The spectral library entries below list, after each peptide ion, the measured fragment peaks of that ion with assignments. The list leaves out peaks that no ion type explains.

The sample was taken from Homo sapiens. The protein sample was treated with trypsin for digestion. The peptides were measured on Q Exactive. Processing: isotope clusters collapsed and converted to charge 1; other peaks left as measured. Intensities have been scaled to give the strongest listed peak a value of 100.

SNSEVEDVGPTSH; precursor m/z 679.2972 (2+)
156.076[27] "y1"
185.055[12] "b2-NH3"
189.086[6] "int TS"
199.070[7] "int SE-H2O"
199.107[6] "int PT"
201.122[3] "int EV-CO"
202.082[43] "b2"
217.081[19] "int SE"
225.098[3] "y2-H2O"
229.118[6] "int EV"
243.108[19] "y2"
271.102[17] "b3-H2O"
272.087[9] "b3-NH3"
289.113[19] "b3"
298.140[6] "int SEV-H2O"
316.150[10] "int SEV"
331.125[4] "int NSE"
344.151[8] "y3"
400.143[23] "b4-H2O"
401.128[17] "b4-NH3"
418.155[19] "b4"
441.207[38] "y4"
498.227[100] "y5"
517.226[6] "b5"
569.755[4] "y11-H2O²⁺"
597.298[43] "y6"
712.323[47] "y7"
823.351[16] "y8-H2O"
841.365[89] "y8"
940.431[70] "y9"
1051.474[9] "y10-H2O"
1069.476[25] "y10"
1156.514[65] "y11"
ID confidence: near certain, 99%